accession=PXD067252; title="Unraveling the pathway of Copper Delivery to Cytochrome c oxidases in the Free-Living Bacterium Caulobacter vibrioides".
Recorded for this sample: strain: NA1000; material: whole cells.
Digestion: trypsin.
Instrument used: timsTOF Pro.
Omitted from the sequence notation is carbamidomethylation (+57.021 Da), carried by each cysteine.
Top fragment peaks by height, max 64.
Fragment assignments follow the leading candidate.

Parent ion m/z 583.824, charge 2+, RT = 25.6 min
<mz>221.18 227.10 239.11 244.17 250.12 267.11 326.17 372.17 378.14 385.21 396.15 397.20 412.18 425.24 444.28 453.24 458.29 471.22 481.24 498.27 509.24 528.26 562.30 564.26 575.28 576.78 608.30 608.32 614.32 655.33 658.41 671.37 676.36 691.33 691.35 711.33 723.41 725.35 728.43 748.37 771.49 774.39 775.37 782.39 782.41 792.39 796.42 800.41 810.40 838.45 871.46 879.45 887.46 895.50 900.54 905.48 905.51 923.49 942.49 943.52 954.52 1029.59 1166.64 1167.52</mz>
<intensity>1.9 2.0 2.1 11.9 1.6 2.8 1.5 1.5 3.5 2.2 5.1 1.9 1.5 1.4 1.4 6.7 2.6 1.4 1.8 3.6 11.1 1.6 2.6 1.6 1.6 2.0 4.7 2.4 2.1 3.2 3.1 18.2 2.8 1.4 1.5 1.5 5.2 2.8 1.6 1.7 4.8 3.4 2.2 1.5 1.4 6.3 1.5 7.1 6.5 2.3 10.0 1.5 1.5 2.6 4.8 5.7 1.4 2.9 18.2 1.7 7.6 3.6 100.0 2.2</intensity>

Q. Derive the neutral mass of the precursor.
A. Subtract 1.00728 from the m/z and multiply the result by 2: 1165.633 Da.

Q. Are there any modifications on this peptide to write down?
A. Yes, it carries deamidation on Q3.

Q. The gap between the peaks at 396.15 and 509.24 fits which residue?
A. The gap is 113.09, which matches leucine or isoleucine (L/I), residue mass 113.08.

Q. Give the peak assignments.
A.
244.17 y2
458.29 y4
658.41 y6
771.49 y7
900.54 y8
1029.59 y9
267.11 b2
396.15 b3
509.24 b4
608.30 b5
810.40 b7
923.49 b8
378.14 b3-18
691.33 b6-18
792.39 b7-18
905.48 b8-18
453.24 b8-18^2
481.24 a4
1166.64 prec

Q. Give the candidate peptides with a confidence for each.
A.
1. HEQ(+0.98)IVTTLPK (secure)

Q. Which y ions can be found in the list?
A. y2, y4, y6, y7, y8 and y9.

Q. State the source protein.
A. Large ribosomal subunit protein bL17 (rplQ, B8H4G0), residues 31 to 40.

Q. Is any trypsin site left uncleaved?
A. It has none.

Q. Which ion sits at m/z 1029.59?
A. m/z 1029.59 = y9; the last 9 residues (EQIVTTLPK), charge 1+.